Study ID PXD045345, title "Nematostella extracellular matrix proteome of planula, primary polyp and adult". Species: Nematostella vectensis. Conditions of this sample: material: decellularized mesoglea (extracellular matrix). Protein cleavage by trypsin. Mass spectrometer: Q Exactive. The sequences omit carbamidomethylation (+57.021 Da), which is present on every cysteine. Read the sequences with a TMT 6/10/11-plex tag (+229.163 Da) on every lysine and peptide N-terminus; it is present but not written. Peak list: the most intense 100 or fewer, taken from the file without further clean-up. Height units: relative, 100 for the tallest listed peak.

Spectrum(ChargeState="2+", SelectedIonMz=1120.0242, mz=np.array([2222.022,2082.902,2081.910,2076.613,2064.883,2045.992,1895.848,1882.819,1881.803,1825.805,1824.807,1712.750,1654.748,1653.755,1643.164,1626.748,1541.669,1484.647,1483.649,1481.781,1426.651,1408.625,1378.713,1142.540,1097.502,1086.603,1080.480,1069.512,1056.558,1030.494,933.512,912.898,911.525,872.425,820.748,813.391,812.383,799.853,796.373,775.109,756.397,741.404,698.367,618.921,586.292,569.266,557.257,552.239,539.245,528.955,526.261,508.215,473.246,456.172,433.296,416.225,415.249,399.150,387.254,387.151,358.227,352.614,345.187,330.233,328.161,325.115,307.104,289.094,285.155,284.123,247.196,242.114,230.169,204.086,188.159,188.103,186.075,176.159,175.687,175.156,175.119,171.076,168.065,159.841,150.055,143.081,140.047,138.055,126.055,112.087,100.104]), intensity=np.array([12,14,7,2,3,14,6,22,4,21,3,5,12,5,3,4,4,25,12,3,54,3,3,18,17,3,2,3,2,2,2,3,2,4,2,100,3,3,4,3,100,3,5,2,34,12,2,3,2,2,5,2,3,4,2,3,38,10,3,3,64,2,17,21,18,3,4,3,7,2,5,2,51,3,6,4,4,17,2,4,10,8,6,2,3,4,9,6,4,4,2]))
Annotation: 175.119 [y1+], 345.187 [y3+], 416.225 [y4+], 473.246 [y5+], 586.292 [y6+], 756.397 [y8+], 1142.540 [y12+], 1426.651 [y15+], 1541.669 [y16+], 799.853 [y17++], 1824.807 [y19+], 912.898 [y19++], 1881.803 [y20+], 358.227 [b1+], 415.249 [b2+], 698.367 [b5+], 813.391 [b6+], 1097.502 [b9+], 1483.649 [b13+], 1653.755 [b15+], 328.161 [y3-NH3+], 569.266 [y6-NH3+], 1080.480 [b9-NH3+], 330.233 [a1+], 387.254 [a2+], 1069.512 [a9+], 143.081 [int(GP(+15.99)-CO)], 171.076 [int(GP(+15.99))], 242.114 [int(P(+15.99)GA)], 284.123 [int(GP(+15.99)P(+15.99))], 387.151 [int(P(+15.99)GTD)], 399.150 [int(P(+15.99)P(+15.99)GD)], 456.172 [int(P(+15.99)GDP(+15.99)G)], 557.257 [int(P(+15.99)GTDGL)], 112.087 [immonium R-NH3], 230.169 [intact tag]
Suggested sequence: QGP(+15.99)P(+15.99)GDP(+15.99)GNP(+15.99)GTDGLP(+15.99)GAP(+15.99)GR [0.75]